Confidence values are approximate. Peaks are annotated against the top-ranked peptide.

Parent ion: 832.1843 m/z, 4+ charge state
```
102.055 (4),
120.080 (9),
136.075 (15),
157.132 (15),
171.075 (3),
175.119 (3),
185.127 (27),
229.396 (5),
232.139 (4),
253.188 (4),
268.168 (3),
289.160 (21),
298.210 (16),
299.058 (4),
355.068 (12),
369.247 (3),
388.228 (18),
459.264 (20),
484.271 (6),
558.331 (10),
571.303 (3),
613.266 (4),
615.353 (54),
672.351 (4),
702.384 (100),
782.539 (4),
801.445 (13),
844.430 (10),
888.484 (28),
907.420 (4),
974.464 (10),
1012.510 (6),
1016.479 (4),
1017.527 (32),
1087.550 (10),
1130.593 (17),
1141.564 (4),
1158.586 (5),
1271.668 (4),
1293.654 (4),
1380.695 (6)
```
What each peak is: 702.384: y_8; 615.353: y_7; 1017.527: y_11; 888.484: y_10; 185.127: b_2; 289.160: y_3; 459.264: y_5; 388.228: y_4; 1130.593: y_12; 298.210: b_3; 136.075: Imm-Y; 157.132: a_2; 801.445: y_9; 844.430: b_9; 1087.550: b_12; 558.331: y_6; 1380.695: y_14; 484.271: b_5; 1012.510: b_11-H2O; 1158.586: b_13; 102.055: Imm-E; 1293.654: y_13; 1271.668: b_14; 232.139: y_2; 672.351: b_7; 369.247: b_4; 571.303: b_6; 175.119: y_1
Assignment: ALLADSTATSVGALLGTSNTTSYIESVSGVAVGGR
Certainty: 0.99
Other candidates: none in contention
PTMs: none | Precursor error: +1.0 ppm | Matched intensity: 87% | Bond coverage: 24 of 34 | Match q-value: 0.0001 | Order not shown by the fragments: A1-L2, A8-T9, S10-G12, L15-T21

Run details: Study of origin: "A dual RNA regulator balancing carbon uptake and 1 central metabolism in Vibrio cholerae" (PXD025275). Sample: Vibrio cholerae O1 biovar El Tor str. N16961. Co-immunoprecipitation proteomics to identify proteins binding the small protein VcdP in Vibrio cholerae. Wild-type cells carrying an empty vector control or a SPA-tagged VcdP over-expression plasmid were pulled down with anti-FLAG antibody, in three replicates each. Experimental condition: material: cell lysate immunoprecipitate; genotype: wild type with SPA-tagged vcdP over-expression plasmid; treatment: anti-FLAG pull-down; medium: LB; time: mid-log phase. Proteins were cut into peptides with trypsin. Fragmentation was carried out by HCD, with Q Exactive Plus as the instrument.